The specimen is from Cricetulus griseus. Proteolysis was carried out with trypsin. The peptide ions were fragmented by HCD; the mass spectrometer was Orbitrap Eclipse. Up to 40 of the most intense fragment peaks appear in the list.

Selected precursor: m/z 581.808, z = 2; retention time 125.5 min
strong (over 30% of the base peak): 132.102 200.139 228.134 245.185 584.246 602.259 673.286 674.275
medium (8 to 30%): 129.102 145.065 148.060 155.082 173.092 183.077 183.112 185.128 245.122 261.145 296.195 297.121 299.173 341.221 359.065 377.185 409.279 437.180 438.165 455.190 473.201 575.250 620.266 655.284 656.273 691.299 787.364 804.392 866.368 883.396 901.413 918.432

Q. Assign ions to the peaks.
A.
132.10  y1 +L
245.19  y2 +L
473.20  b5
620.27  b6 +F
691.30  b7 +A
804.39  b8 +L
918.43  b9 +N
341.22  y3-H2O
183.08  b2-H2O
297.12  b3-H2O
455.19  b5-H2O
602.26  b6-H2O
673.29  b7-H2O
674.28  b7-NH3
787.36  b8-NH3
901.41  b9-NH3
173.09  a2
185.13  int(AL)
200.14  int(LN-CO)
228.13  int(LN)
299.17  int(ALN)

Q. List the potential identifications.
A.
1) EANGTFALNLL: 99%